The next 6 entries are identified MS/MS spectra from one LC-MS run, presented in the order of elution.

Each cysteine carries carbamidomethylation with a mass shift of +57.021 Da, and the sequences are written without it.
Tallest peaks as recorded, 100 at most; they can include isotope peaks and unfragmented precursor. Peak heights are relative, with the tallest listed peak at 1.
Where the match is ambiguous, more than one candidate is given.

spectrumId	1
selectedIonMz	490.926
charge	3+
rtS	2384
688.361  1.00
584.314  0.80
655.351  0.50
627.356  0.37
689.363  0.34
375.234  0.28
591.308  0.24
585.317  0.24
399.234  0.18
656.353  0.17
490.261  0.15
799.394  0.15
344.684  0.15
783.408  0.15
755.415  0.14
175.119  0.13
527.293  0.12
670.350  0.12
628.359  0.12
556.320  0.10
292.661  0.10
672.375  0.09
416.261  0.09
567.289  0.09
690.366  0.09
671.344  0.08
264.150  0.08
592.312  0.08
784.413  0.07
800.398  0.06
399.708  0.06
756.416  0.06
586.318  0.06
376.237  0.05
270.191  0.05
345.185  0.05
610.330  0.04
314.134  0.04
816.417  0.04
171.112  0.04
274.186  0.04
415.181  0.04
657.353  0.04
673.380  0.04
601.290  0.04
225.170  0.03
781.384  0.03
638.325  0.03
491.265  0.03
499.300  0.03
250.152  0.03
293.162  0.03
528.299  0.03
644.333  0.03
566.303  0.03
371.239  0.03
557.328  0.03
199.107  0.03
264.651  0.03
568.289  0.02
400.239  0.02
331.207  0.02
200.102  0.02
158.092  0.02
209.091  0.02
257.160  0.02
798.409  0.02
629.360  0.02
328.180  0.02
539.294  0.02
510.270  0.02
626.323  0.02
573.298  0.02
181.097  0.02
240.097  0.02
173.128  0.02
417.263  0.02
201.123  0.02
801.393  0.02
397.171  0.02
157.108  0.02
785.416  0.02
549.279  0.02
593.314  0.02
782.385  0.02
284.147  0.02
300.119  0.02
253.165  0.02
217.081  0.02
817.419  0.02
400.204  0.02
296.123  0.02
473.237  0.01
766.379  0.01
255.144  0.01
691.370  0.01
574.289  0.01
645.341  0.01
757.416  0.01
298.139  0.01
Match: RLEQGAQPTDTVR (prob. 99%)
Intensity explained: 89%
Bond coverage: 10 of 12
Peak labels: {"175.119": "y1+", "274.186": "y2+", "375.234": "y3+", "591.308": "y5+", "688.361": "y6+", "344.684": "y6++", "816.417": "y7+", "601.290": "y11++", "270.191": "b2+", "399.234": "b3+", "527.293": "b4+", "264.150": "b4++", "584.314": "b5+", "292.661": "b5++", "655.351": "b6+", "328.180": "b6++", "783.408": "b7+", "157.108": "y1-H2O+", "158.092": "y1-NH3+", "257.160": "y2-NH3+", "473.237": "y4-NH3+", "573.298": "y5-H2O+", "670.350": "y6-H2O+", "798.409": "y7-H2O+", "799.394": "y7-NH3+", "399.708": "y7-H2O++", "400.204": "y7-NH3++", "253.165": "b2-NH3+", "510.270": "b4-NH3+", "255.144": "b4-H2O++", "566.303": "b5-H2O+", "567.289": "b5-NH3+", "284.147": "b5-NH3++", "638.325": "b6-NH3+", "766.379": "b7-NH3+", "371.239": "a3+", "499.300": "a4+", "556.320": "a5+", "627.356": "a6+", "755.415": "a7+", "171.112": "internal PT-CO", "173.128": "internal TV-CO", "181.097": "internal PT-H2O", "199.107": "internal PT", "200.102": "internal AQ", "201.123": "internal TV", "217.081": "internal TD", "296.123": "internal PTD-H2O", "314.134": "internal PTD", "415.181": "internal PTDT", "264.651": "b4++ isotope", "293.162": "b5++ isotope", "345.185": "y6++ isotope", "376.237": "y3+ isotope", "400.239": "b3+ isotope", "528.299": "b4+ isotope", "557.328": "a5+ isotope", "568.289": "b5-NH3+ isotope", "585.317": "b5+ isotope", "586.318": "b5+ 2nd isotope", "592.312": "y5+ isotope", "593.314": "y5+ 2nd isotope", "628.359": "a6+ isotope", "629.360": "a6+ 2nd isotope", "656.353": "b6+ isotope", "657.353": "b6+ 2nd isotope", "689.363": "y6+ isotope", "690.366": "y6+ 2nd isotope", "691.370": "y6+ 3rd isotope", "756.416": "a7+ isotope", "757.416": "a7+ 2nd isotope", "784.413": "b7+ isotope", "785.416": "b7+ 2nd isotope", "800.398": "y7-NH3+ isotope", "817.419": "y7+ isotope"}

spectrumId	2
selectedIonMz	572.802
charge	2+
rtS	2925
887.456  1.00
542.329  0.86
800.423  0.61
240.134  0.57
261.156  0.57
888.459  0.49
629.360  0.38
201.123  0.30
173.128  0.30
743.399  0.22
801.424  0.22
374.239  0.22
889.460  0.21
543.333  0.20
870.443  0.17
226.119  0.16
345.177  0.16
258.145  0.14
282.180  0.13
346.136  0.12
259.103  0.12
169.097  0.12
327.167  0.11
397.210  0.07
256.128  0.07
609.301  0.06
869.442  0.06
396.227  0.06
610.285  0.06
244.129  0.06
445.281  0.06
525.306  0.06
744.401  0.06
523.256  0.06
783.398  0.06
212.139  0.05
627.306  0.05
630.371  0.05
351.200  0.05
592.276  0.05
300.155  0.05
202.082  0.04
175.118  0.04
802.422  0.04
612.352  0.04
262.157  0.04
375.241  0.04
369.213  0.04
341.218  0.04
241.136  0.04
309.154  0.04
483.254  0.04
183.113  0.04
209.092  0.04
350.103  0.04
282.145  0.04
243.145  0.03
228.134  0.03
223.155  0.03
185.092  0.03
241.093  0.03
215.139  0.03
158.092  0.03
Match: GSLSGNSPALNK (prob. 99%)
Intensity explained: 86%
Bond coverage: 8 of 11
Peak labels: {"261.156": "y2+", "374.239": "y3+", "445.281": "y4+", "542.329": "y5+", "629.360": "y6+", "743.399": "y7+", "800.423": "y8+", "887.456": "y9+", "258.145": "b3+", "345.177": "b4+", "243.145": "y2-H2O+", "244.129": "y2-NH3+", "525.306": "y5-NH3+", "783.398": "y8-NH3+", "869.442": "y9-H2O+", "240.134": "b3-H2O+", "327.167": "b4-H2O+", "169.097": "internal PA", "173.128": "internal SL-CO", "183.113": "internal SL-H2O", "185.092": "internal SP", "201.123": "internal SL", "202.082": "internal NS", "228.134": "internal LN", "241.093": "internal SGN-H2O", "256.128": "internal SPA", "259.103": "internal SGN", "282.180": "internal PAL", "346.136": "internal SGNS", "369.213": "internal SPAL", "396.227": "internal PALN", "241.136": "b3-H2O+ isotope", "262.157": "y2+ isotope", "375.241": "y3+ isotope", "543.333": "y5+ isotope", "744.401": "y7+ isotope", "801.424": "y8+ isotope", "802.422": "y8+ 2nd isotope", "888.459": "y9+ isotope", "889.460": "y9+ 2nd isotope"}

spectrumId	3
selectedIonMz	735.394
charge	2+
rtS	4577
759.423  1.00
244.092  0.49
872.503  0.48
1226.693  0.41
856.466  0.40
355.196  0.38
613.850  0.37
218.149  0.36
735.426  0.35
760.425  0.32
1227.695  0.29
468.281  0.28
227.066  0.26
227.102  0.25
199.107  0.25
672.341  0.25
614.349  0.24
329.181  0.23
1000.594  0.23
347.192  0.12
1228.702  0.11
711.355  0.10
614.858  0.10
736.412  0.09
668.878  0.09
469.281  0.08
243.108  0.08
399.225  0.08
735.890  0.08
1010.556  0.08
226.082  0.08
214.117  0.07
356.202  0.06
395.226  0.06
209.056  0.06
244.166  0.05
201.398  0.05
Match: DQPEKLPTTIEAK (prob. 99%)
Intensity explained: 78%
Bond coverage: 6 of 12
Peak labels: {"218.149": "y2+", "347.192": "y3+", "759.423": "y7+", "872.503": "y8+", "1000.594": "y9+", "1226.693": "y11+", "613.850": "y11++", "244.092": "b2+", "711.355": "b6+", "329.181": "y3-H2O+", "668.878": "y12-H2O++", "226.082": "b2-H2O+", "227.066": "b2-NH3+", "199.107": "internal PT", "227.102": "internal PE", "355.196": "internal PEK", "468.281": "internal PEKL", "356.202": "internal PEK isotope", "469.281": "internal PEKL isotope", "614.349": "y11++ isotope", "760.425": "y7+ isotope", "1227.695": "y11+ isotope", "1228.702": "y11+ 2nd isotope"}

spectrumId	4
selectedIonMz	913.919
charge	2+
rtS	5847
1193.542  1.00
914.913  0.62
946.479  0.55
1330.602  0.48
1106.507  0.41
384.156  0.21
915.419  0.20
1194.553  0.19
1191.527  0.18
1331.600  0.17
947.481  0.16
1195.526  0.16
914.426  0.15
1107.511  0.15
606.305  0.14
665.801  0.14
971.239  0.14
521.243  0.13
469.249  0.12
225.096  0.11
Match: YGYLHSCPTNLGTGMR (prob. 90%)
Intensity explained: 64%
Bond coverage: 5 of 15
Peak labels: {"946.479": "y9+", "1106.507": "y10+", "1193.542": "y11+", "1330.602": "y12+", "665.801": "y12++", "384.156": "b3+", "947.481": "y9+ isotope", "1107.511": "y10+ isotope", "1194.553": "y11+ isotope", "1331.600": "y12+ isotope"}

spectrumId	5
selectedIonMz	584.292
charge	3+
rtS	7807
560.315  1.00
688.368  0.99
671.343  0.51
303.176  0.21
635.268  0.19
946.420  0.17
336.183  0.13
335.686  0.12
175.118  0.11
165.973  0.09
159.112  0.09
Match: FPSTSDLESVQGSIQR (prob. 90%)
Intensity explained: 95%
Bond coverage: 5 of 15
Peak labels: {"175.118": "y1+", "303.176": "y2+", "560.315": "y5+", "688.368": "y6+", "635.268": "b6+", "671.343": "y6-NH3+", "335.686": "y6-H2O++", "336.183": "y6-NH3++", "946.420": "b9-H2O+"}

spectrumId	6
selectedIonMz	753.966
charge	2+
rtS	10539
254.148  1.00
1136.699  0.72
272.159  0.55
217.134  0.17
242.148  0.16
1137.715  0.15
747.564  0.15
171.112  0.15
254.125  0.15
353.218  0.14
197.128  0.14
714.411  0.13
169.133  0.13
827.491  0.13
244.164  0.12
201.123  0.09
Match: GITVPVILGGAALTPK (prob. 90%)
Intensity explained: 81%
Bond coverage: 6 of 15
Peak labels: {"244.164": "y2+", "714.411": "y8+", "827.491": "y9+", "1136.699": "y12+", "171.112": "b2+", "272.159": "b3+", "254.148": "b3-H2O+", "353.218": "b4-H2O+", "169.133": "internal VP-CO", "197.128": "internal VP", "201.123": "internal TV"}

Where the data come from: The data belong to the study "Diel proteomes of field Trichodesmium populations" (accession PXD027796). Experimental condition: organism: Trichodesmium; material: colonies of mixed morphology; setting: open ocean surface, subtropical Atlantic; extract: SDS protein extract, tryptic digest. Protease used: trypsin. Spectra from Q Exactive HF.